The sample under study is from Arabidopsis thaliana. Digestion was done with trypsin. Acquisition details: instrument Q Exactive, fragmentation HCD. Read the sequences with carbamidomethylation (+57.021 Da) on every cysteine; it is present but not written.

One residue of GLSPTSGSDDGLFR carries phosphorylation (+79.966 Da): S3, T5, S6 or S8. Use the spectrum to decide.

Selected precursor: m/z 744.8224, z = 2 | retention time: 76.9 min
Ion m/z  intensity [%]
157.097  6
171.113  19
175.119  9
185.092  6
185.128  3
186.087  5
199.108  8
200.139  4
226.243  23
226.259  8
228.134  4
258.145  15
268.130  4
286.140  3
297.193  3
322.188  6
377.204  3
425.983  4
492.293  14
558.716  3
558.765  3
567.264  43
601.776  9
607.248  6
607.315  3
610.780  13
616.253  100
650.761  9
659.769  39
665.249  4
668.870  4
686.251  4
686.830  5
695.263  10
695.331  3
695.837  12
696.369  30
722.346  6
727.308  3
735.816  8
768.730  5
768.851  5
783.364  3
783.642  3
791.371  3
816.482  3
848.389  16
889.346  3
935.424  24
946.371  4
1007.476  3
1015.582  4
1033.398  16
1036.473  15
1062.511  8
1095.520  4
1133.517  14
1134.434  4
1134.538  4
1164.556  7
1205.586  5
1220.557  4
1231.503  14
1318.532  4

Ion(s) y7 at 889.346 and y8 at 946.371: match for S8, no match for S6. Fits S8, not T5: y7 at 889.346, y8 at 946.371 and y9 at 1033.398. Putting the modification on S8 matches b3 at 258.145, y11(2+) at 616.253 and y9 at 1033.398; putting it on S3 does not. With the modification at S8, the peptide reads GLSPTSGS[Phospho]DDGLFR.

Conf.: confident
Peaks accounted for: 616.253 -> y11(2+), 567.264 -> y11-H3PO4(2+), 659.769 -> y12(2+), 935.424 -> y9-H3PO4, 171.113 -> b2, 1033.398 -> y9, 848.389 -> y8-H3PO4, 1036.473 -> y10-H3PO4, 258.145 -> b3, 492.293 -> y4, 1133.517 -> y11-H3PO4, 1231.503 -> y11, 610.780 -> y12-H3PO4(2+), 695.837 -> parent-H3PO4(2+), 650.761 -> y12-H2O(2+), 175.119 -> y1, 735.816 -> parent-H2O(2+), 199.108 -> int(PT), 322.188 -> y2, 157.097 -> int(SP-CO), 607.248 -> y11-H2O(2+), 722.346 -> y6, 185.092 -> int(SP), 1220.557 -> y12-H3PO4, 268.130 -> int(SPT-H2O), 1318.532 -> y12, 946.371 -> y8, 889.346 -> y7, 286.140 -> int(SPT), 558.716 -> y10-H2O(2+), 607.315 -> y5, 791.371 -> y7-H3PO4